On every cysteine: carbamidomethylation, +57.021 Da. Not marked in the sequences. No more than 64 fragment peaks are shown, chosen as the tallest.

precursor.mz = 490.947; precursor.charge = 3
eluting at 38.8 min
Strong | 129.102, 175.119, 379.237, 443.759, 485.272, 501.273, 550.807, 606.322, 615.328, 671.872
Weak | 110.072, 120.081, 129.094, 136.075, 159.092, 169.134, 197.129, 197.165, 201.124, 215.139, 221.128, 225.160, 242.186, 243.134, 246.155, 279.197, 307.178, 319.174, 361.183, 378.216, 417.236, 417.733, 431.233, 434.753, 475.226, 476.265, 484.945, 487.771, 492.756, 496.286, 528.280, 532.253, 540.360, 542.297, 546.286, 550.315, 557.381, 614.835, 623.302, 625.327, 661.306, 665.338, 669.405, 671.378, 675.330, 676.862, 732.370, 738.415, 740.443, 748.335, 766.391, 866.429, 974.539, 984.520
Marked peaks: y1 (175.119), int LE-CO (215.139), b2-NH3 (225.160), b2 (242.186), int LE (243.134), y4++ (279.197), y6++ (379.237), y7-H2O++ (434.753), y7++ (443.759), p-H2O+++ (484.945), p-NH3+++ (485.272), y8-NH3++ (492.756), y8++ (501.273), y4-NH3 (540.360), y9-NH3++ (542.297), y9++ (550.807), y10-H2O++ (606.322), y10++ (615.328), y5-NH3 (669.405), y11++ (671.872), y6-NH3 (740.443), y8-NH3 (984.520)
Peptide candidates:
- KLEVN(deam)EAELLRR | almost certain
Cleavages seen: 8 of 11 | Source protein: Caveolae-associated protein 1 (CAVIN1, Q6NZI2) | Residues the ladder does not order: A7-E8, L9-R11

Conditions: The origin of the sample is Homo sapiens. Enzymatic digestion was performed using trypsin. Fragmentation was carried out by HCD.